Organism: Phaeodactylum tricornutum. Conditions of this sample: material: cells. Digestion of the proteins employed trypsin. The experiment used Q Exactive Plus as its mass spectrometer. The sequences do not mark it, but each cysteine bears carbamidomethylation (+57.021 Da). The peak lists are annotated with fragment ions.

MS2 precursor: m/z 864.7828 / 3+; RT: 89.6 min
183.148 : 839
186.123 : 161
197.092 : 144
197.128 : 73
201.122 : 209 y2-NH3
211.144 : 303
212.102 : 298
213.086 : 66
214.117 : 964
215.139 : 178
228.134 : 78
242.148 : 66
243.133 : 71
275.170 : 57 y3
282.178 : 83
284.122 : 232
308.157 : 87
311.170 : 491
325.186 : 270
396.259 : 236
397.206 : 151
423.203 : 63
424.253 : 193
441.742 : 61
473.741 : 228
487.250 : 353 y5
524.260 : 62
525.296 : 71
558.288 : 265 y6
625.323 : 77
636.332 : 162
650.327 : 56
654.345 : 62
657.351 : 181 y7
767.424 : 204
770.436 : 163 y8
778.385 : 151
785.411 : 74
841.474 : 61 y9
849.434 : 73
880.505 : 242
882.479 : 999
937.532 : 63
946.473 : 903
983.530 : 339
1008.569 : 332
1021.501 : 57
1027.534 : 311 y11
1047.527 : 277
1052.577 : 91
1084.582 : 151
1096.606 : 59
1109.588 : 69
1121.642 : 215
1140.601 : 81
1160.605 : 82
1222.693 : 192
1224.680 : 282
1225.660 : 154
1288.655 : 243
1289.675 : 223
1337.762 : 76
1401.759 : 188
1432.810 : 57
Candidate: TTSIYQTWFPNLLGEALVAPDGAK (probable)
Modified residues: none
Molecular formula: C120H182N28O36
Monoisotopic mass: 2591.3272 Da
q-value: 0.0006
Protein: Uncharacterized protein (PTTT1_LOCUS17004, A0A8J9T127)
Observed mass: 2591.327 Da
Order taken from the database: T1-L13, G14-E15, P20-D21, G22-K24